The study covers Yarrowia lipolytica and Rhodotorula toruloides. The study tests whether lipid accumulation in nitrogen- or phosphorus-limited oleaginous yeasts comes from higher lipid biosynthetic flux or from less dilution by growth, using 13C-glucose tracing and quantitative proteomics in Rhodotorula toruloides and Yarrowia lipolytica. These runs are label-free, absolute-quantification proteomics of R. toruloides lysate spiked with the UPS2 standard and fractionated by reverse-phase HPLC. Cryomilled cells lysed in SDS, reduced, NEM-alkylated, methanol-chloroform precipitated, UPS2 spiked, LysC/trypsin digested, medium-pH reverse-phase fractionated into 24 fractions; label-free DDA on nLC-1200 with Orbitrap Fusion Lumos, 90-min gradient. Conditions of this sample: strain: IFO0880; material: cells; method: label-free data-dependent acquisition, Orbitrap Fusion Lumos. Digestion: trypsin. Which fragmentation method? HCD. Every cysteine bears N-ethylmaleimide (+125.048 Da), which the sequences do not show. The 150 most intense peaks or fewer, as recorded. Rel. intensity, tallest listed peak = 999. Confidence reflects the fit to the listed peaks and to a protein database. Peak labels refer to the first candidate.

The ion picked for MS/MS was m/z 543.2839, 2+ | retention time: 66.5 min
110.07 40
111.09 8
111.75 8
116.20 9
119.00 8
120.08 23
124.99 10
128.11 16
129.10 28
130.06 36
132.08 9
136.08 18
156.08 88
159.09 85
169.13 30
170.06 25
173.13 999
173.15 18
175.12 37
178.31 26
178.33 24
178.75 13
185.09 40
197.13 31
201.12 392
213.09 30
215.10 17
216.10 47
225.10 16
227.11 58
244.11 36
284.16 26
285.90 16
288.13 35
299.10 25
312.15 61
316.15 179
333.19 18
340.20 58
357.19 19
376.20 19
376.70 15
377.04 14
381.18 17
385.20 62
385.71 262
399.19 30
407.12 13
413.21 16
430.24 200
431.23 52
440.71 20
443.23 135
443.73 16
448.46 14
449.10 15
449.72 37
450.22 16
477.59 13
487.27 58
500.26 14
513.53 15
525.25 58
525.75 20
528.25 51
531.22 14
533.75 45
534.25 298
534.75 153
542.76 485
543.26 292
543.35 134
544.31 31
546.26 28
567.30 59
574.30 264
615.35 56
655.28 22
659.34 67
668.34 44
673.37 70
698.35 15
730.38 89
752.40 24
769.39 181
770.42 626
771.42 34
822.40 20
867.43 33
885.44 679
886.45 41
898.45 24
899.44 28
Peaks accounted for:
* 110.07 = immonium H
* 120.08 = immonium F
* 156.08 = y1
* 169.13 = int PV-CO
* 173.13 = a2
* 185.09 = int DP-CO
* 197.13 = int PV
* 201.12 = b2
* 213.09 = int DP
* 215.10 = int VD
* 227.11 = y2
* 312.15 = int VDP
* 316.15 = b3
* 340.20 = y3
* 385.71 = y7^2
* 443.23 = y8^2
* 443.73 = y8^2 iso1
* 487.27 = y4
* 544.31 = int PVSFI
* 574.30 = y5
* 615.35 = int PVSFIA
* 673.37 = y6
* 752.40 = y7-H2O
* 770.42 = y7
* 771.42 = y7 iso1
* 867.43 = y8-H2O
* 885.44 = y8
* 886.45 = y8 iso1
Ranked matches:
1. TVDPVSFIAH - 0.99
Modified residues: none
Cleavages seen: 8 of 9
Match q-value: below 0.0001
Measured neutral mass: 1084.553 Da